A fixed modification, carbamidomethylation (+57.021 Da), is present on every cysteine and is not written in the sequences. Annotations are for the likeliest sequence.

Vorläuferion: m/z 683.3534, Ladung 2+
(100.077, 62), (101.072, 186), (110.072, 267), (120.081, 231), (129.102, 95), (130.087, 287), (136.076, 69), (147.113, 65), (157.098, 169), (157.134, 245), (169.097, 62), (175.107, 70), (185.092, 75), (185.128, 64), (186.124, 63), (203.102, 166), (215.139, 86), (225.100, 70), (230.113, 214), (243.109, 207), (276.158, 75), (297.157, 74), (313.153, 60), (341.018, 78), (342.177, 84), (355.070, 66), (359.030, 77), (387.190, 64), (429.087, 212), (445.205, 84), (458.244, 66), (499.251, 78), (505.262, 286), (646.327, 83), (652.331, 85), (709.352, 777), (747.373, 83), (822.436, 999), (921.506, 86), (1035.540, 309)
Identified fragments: immonium Q (101.07), immonium F (120.08), y1-H2O (129.10), y1-NH3 (130.09), y1 (147.11), a2 (175.11), b2-H2O (185.09), b2 (203.10), int. TQ (230.11), int. QN (243.11), y2 (276.16), b3-H2O (313.15), int. QNV (342.18), y3-NH3 (387.19), b4 (445.21), y4 (505.26), y5 (652.33), y6 (709.35), y7 (822.44), y8 (921.51), y9 (1035.54)
Peptide: TTQNVLGFTQEK, 0.99
Mods: none; Theoretical neutral mass: 1364.6936 Da; Precursor error: -1.0 ppm; Bonds covered: 9 of 11; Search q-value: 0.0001; Stretches of unproven order: T9-Q10

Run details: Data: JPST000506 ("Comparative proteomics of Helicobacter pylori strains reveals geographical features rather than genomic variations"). Experimental condition: organism: Helicobacter pylori. For digestion, trypsin was used.